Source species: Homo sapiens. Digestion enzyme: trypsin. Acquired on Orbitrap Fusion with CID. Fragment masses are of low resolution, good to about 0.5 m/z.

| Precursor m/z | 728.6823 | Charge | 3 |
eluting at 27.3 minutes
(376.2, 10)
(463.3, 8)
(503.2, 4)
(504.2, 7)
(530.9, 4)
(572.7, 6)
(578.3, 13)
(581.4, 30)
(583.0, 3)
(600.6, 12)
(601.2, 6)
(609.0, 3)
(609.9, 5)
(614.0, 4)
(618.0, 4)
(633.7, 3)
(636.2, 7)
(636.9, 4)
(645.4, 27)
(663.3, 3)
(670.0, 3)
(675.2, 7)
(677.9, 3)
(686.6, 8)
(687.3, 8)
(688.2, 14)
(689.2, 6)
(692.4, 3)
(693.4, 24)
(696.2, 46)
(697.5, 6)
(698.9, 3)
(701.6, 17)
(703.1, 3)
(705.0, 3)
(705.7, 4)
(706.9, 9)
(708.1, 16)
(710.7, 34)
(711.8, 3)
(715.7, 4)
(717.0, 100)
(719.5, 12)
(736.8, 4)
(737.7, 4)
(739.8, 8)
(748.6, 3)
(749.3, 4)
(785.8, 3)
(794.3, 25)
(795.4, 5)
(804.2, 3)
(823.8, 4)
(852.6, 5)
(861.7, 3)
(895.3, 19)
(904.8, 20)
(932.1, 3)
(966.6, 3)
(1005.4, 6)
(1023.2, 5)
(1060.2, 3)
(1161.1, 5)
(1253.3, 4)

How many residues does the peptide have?
A total of 16 residues.

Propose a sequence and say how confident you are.
[TMT6plex]-NC[Carbamidomethyl]PSPM[Oxidation]QTGATTDDSK[TMT6plex]
Probability: 0.99

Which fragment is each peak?
376.2 = y(1); 463.3 = y(2); 504.2 = b(2); 578.3 = y(3); 581.4 = b(8)++; 600.6 = b(9)-H2O++; 601.2 = b(3); 645.4 = b(10)++; 686.6 = b(11)-H2O++; 688.2 = b(4); 689.2 = b(4) 13C; 693.4 = y(4); 696.2 = b(11)++; 794.3 = y(5); 795.4 = y(5) 13C; 895.3 = y(6); 904.8 = b(15)++

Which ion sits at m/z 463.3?
m/z 463.3 is assigned as y(2), that is, the last 2 residues (SK), charge 1+.

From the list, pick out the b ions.
b2, b3, b4, b8, b10, b11 and b15.

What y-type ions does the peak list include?
y1, y2, y3, y4, y5 and y6.